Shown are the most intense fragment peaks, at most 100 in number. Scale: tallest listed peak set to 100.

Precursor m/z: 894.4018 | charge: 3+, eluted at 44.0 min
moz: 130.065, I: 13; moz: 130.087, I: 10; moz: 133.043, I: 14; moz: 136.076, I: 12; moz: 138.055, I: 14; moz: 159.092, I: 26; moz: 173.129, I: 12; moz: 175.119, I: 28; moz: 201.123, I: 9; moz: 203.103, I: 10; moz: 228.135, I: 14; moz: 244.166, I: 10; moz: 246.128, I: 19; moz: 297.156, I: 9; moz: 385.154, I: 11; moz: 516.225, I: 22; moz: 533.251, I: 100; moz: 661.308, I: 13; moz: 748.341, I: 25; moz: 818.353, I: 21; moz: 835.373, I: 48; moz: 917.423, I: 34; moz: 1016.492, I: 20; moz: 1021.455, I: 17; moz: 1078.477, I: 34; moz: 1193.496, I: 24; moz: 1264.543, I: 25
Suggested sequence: TTGGKDEEVVQC[Carbamidomethyl]LADGWSSQPTC[Carbamidomethyl]R [almost certain, 99%]
Calculated monoisotopic mass: 2680.1857 Da; Error: -0.8 ppm; Bond coverage: 13 of 23; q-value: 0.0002; From protein: Coagulation factor XIII B chain (F13B, A0A9L0S2P1); Location: 178-201; Organism: Equus caballus; Residues the ladder does not order: G3-E8, Q11-L13, P21-C23
Assigned peaks: 533.251 y4, 835.373 y7, 917.423 b9, 1078.477 y9, 175.119 y1, 159.092 immonium W, 1264.543 y11, 748.341 y6, 1193.496 y10, 516.225 y4-NH3, 818.353 b8, 1016.492 b10, 1021.455 y8, 133.043 immonium C(cam), 228.135 int. VQ, 661.308 y5, 203.103 b2

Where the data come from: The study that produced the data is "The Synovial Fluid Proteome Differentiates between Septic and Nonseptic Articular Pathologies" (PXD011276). Derived from Equus caballus. Experimental condition: material: synovial fluid; health: healthy; collection: post mortem, abattoir; extract: ProteoMiner low-abundance protein enrichment, on-bead tryptic digest. Protease for the digest: trypsin. The measurements were made on Q Exactive.